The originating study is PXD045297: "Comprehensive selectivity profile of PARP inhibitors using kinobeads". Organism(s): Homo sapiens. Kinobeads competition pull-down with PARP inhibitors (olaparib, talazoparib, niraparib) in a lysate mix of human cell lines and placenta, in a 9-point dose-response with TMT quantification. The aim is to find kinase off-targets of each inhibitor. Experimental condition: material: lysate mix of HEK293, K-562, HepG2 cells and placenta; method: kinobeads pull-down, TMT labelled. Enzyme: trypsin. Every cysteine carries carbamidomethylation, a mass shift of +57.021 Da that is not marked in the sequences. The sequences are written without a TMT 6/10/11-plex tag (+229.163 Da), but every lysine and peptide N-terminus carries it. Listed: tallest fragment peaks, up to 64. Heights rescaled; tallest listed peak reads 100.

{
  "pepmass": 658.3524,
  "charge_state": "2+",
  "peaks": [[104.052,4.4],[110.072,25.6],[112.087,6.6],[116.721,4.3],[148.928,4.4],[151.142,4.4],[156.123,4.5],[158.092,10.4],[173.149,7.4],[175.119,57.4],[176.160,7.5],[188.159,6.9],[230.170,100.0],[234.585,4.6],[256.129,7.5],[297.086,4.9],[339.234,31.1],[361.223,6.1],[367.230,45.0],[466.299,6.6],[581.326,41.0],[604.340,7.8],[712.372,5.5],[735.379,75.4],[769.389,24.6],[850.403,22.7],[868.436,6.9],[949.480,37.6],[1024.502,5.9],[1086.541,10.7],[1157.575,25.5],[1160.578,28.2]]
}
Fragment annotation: cleaved tag = 230.170 | y7+ = 735.379 | y1+ = 175.119 | b1+ = 367.230 | b3+ = 581.326 | y9+ = 949.480 | a1+ = 339.234 | imm. H = 110.072 | b5+ = 769.389 | y8+ = 850.403 | y1-NH3+ = 158.092 | y6+ = 604.340 | imm. R-NH3 = 112.087 | b2+ = 466.299 | y3+ = 361.223 | b8-H2O+ = 1024.502 | b4+ = 712.372 | imm. M = 104.052
Best hit: HVDMGVSSVR (confidence 99%)
Mods: only the fixed ones; Molecular formula: C52[13C]4H95N16[15N]O17S; Calculated mass: 1314.6917 Da; Precursor error: -1.1 ppm; Backbone bonds with an ion: 7 of 9; Order not fixed by the main ion series: V6-S7, S8-V9